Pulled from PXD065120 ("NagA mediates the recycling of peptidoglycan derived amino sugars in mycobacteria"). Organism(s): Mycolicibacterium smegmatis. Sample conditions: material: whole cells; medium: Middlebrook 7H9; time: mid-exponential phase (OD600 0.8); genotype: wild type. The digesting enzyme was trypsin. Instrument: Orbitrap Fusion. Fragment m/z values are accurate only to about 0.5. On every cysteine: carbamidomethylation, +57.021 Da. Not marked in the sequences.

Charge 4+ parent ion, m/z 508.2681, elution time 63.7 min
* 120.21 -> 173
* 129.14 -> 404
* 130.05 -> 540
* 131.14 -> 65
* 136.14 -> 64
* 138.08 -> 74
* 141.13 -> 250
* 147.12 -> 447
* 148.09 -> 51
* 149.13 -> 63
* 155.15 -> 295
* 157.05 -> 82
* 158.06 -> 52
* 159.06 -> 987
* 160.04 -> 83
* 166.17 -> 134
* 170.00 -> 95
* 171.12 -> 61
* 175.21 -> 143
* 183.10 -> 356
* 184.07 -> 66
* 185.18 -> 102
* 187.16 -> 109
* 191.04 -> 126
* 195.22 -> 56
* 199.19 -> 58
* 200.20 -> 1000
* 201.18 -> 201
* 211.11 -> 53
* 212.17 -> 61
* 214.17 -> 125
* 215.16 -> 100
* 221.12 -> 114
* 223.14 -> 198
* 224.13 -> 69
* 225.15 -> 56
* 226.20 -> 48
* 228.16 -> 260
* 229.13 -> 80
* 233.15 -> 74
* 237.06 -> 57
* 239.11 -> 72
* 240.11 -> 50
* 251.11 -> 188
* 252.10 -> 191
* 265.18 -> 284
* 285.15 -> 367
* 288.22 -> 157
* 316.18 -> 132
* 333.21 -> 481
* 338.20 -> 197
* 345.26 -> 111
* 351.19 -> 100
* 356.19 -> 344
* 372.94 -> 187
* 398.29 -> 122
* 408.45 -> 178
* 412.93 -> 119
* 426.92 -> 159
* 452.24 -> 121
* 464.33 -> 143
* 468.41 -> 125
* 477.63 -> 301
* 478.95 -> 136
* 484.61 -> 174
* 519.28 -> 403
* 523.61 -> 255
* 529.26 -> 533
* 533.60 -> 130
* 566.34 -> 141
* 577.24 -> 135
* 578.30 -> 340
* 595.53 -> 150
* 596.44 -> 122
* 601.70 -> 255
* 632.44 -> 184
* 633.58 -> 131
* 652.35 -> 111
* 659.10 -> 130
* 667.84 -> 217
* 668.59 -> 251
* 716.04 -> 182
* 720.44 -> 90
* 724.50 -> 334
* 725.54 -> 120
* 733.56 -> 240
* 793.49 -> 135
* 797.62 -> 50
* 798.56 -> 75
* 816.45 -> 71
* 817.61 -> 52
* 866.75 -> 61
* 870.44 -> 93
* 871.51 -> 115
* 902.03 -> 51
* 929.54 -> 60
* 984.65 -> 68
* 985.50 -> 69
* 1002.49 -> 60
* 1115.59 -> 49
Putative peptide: NLAFHLGGHVNHTIWWK - high
Chemical formula: C97H136N28O21 | Calculated monoisotopic mass: 2029.0435 Da | Precursor error: -0.1 ppm | Intensity explained: 38% | Protein's organism: Mycolicibacterium smegmatis | Neutral mass: 2029.043 Da | Residues the ladder does not order: N1-L2, G7-V10
Peak identities: y1 147.12; y2 333.21; y3 519.28; y4 632.44; y5 733.56; y6 870.44; y7 984.65; y11^2 667.84; y12^2 724.50; y13^3 529.26; y14^2 866.75; y14^3 578.30; y15^2 902.03; b2 228.16; y1-H2O 129.14; y2-NH3 316.18; b2-NH3 211.11; b9-H2O 929.54; a2 200.20; immonium F 120.21; immonium W 159.06